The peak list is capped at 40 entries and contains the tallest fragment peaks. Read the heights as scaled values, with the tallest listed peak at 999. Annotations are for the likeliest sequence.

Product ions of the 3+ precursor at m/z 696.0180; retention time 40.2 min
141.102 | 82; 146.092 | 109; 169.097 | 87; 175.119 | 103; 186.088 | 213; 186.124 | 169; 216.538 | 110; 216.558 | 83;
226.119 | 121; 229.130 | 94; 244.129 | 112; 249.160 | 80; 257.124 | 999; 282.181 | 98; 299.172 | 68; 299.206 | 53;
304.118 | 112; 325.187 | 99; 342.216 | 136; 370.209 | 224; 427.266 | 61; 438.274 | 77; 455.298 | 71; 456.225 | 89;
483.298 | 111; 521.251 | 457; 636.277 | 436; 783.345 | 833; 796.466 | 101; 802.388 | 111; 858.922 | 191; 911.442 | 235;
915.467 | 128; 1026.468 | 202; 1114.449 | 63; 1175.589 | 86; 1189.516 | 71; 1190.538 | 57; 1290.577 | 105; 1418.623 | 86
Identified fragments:
175.119: y1
186.088: int(GQ)
229.130: a3
244.129: int(DK)
257.124: b3
299.172: int(GQI)
299.206: int(LK[Carbamidomethyl])
342.216: a4
370.209: b4
427.266: int(LK[Carbamidomethyl]Q)
455.298: a5
456.225: y7++
483.298: b5
521.251: y4
636.277: y5
783.345: y6
796.466: b7
802.388: y12++
858.922: y13++
911.442: y7
915.467: y14++
1026.468: y8
1290.577: y10
1418.623: y11
Ranked matches:
1) AGQILK[Carbamidomethyl]QTYDKFDTNMR 90%
Modifications: carbamidomethylation on K6 | Elemental formula: C90H144N26O29S | Precursor mass error: +0.4 ppm | Bonds covered: 11 of 16 | Neutral mass: 2085.032 Da

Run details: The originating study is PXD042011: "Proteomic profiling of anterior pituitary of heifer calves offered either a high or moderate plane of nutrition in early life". The sample derives from Bos taurus. Sample details: material: anterior pituitary; time: 21 weeks of age. The proteins had been digested by trypsin. The mass spectrometer used was Q Exactive HF, with HCD as the fragmentation method.